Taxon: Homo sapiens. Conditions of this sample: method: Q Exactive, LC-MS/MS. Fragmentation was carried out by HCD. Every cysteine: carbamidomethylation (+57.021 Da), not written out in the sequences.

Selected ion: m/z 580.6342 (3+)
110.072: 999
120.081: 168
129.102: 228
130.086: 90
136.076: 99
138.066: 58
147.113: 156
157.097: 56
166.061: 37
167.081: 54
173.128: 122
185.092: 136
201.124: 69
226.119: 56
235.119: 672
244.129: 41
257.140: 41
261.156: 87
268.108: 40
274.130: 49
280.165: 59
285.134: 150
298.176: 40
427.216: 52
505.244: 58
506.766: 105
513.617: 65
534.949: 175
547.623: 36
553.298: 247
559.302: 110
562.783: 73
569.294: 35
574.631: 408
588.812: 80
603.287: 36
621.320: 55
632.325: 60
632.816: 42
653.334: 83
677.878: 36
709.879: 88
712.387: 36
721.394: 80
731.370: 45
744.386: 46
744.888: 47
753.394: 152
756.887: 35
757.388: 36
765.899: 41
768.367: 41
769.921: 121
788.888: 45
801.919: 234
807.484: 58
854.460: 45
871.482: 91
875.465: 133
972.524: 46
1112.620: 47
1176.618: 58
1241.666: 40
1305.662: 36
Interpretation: HPSIEGFTPRLPM[+15.9949]NK, 99%
Calculated mass: 1738.8825 Da
Intensity explained: 78%
Source protein: Carbamoyl-phosphate synthase [ammonia], mitochondrial (CPS1, P31327)
Protein positions: 817-831
Species: Homo sapiens
Observed mass: 1738.881 Da
Residues the ladder does not order: G6-F7, P9-L11, P12-M13
Matched peaks:
110.07,imm(H)
120.08,imm(F)
129.10,y1-H2O
130.09,y1-NH3
147.11,y1
157.10,internal-PS-CO
167.08,internal-PS-H2O
173.13,internal-SI-CO
185.09,internal-PS
201.12,internal-SI
235.12,b2
244.13,y2-NH3
261.16,y2
280.17,internal-PSI-H2O
298.18,internal-PSI
427.22,internal-PSIE
505.24,y4
534.95,y14+++
559.30,prec-CH4SO+++
574.63,prec-H2O+++
588.81,y10++
603.29,b6-H2O
653.33,y11++
677.88,y12-CH4SO++
709.88,y12++
721.39,y13-CH4SO++
731.37,b13-H2O++
744.39,y13-H2O++
744.89,y13-H2O++ 13C
753.39,y13++
768.37,b7
769.92,y14-CH4SO++
788.89,b14-NH3++
801.92,y14++
807.48,y7-CH4SO
854.46,y7-NH3
871.48,y7
972.52,y8
1112.62,y10-CH4SO
1176.62,y10
1241.67,y11-CH4SO
1305.66,y11